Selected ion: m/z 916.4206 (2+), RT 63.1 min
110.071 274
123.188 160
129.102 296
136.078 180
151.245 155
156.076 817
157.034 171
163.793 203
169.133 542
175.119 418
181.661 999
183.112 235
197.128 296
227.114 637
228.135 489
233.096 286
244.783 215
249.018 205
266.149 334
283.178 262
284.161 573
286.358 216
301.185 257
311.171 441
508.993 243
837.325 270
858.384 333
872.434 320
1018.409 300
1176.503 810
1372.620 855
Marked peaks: 156.076 y1 +H, 227.114 y2 +A, 858.384 y9, 1018.409 y10 +C[+57.0215], 1176.503 y12 +SA, 1372.620 y14 +PV, 228.135 b3 +AGV, 266.149 internal PVS-18, 284.161 internal PVS, 110.071 imm H
Peptide candidates: {"AGVMTPVSAC[+57.0215]SSGSEAIAH": 0.90}
Modified residues: carbamidomethylation on C10; Molecular formula: C74H122N22O28S2; Error: +1.4 ppm; Matched intensity: 46%; Backbone bonds with an ion: 7 of 18; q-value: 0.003; Taxon: Mycobacterium tuberculosis; Measured neutral mass: 1830.827 Da; Cleavage: one end was not made by the enzyme; Order not fixed by the main ion series: A1-V3, M4-T5, P6-V7, S8-A9, S11-I17

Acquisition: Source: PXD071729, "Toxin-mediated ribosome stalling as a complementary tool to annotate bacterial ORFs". Species sampled: Mycobacterium tuberculosis H37Rv. Protein digestion was performed with trypsin. The measurements were made on Orbitrap Eclipse.